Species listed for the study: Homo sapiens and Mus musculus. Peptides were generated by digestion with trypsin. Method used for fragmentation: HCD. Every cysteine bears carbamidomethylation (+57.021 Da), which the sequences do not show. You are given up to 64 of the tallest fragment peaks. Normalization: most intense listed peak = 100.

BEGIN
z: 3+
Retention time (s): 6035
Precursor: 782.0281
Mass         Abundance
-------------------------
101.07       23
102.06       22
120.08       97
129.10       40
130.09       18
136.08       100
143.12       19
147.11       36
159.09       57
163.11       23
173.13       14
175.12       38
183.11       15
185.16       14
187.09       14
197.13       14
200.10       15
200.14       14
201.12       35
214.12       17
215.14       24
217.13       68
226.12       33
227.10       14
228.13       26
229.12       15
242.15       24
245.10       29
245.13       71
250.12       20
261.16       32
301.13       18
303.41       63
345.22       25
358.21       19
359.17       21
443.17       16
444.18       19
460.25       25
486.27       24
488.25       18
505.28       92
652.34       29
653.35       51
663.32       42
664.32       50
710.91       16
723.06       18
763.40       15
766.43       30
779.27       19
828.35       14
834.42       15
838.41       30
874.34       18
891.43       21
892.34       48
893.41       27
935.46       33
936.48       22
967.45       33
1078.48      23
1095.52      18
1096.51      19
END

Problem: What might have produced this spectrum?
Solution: {"TM(+15.99)M(+15.99)YYGLPFIQEADFPFNK": "99%"}

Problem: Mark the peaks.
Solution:
Imm-Q: 101.07
Imm-E: 102.06
Imm-F: 120.08
y1-H2O: 129.10
y1-NH3: 130.09
Imm-Y: 136.08
y1: 147.11
y2: 261.16
int. LPF: 358.21
int. PFN: 359.17
int. QEAD: 444.18
int. PFIQ: 486.27
y4-NH3: 488.25
y4: 505.28
y5: 652.34
b6: 779.27
b7-CH4SO: 828.35
y7: 838.41
b7-H2O: 874.34
b7: 892.34
y8: 967.45
y9-NH3: 1078.48
y9: 1095.52

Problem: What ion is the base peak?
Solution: The ion Imm-Y gives the peak at m/z 136.08; it corresponds to the immonium ion of tyrosine.

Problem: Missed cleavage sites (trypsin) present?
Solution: Missed sites: 0.